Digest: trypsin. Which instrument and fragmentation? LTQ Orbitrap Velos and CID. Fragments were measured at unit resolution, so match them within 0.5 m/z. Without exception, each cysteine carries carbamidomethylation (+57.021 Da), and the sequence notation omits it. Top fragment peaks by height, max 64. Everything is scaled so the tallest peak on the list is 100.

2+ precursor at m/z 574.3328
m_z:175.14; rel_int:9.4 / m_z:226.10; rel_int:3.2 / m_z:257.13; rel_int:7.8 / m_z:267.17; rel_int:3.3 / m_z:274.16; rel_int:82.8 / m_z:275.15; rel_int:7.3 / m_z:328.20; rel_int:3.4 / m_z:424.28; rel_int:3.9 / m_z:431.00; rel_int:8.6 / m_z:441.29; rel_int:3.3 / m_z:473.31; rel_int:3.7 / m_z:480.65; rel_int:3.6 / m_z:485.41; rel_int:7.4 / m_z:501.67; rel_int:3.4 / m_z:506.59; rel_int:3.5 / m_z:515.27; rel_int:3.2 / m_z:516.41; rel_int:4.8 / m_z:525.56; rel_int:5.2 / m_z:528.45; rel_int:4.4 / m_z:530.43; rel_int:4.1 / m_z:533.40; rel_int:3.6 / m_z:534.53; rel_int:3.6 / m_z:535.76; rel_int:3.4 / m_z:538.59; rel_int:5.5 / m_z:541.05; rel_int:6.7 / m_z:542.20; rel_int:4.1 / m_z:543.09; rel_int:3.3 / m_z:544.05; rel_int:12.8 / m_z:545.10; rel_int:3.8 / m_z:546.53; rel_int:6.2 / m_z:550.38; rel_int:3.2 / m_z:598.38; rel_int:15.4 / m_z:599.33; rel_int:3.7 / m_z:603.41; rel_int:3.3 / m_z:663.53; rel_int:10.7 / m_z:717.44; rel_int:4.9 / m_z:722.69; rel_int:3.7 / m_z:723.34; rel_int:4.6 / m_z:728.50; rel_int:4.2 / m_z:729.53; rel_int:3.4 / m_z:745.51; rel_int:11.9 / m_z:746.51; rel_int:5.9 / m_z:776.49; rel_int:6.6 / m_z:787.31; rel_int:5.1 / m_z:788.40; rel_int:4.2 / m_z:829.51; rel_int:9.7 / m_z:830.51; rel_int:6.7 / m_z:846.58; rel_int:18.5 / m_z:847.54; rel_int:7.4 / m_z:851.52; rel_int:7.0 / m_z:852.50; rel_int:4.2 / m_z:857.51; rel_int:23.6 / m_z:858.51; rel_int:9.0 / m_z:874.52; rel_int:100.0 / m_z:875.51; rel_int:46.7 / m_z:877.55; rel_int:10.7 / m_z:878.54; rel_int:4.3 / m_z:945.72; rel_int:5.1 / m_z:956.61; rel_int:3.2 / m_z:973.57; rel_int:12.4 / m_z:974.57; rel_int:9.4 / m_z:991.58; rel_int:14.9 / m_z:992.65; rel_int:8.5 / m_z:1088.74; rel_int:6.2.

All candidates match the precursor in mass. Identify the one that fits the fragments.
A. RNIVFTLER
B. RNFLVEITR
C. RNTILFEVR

Chosen: C (RNTILFEVR). The counts of b and y ions that match are 4 for A, 4 for B and 12 for C.

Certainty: confident
Identified fragments: {"y(1) +R": 175.14, "y(2) +V": 274.16, "y(4) +FE": 550.38, "y(5) +L": 663.53, "y(6) +I": 776.49, "y(7) +T": 877.55, "y(8) +N": 991.58, "b(4)": 485.41, "b(5) +L": 598.38, "b(6) +F": 745.51, "b(7) +E": 874.52, "b(8) +V": 973.57, "y(2)-NH3": 257.13, "b(6)-NH3": 728.50, "b(7)-NH3": 857.51, "b(8)-NH3": 956.61, "a(6)": 717.44, "a(7)": 846.58, "b(5) M+1": 599.33, "b(6) M+1": 746.51, "b(7)-NH3 M+1": 858.51, "b(7) M+1": 875.51, "y(7) M+1": 878.54, "y(8) M+1": 992.65}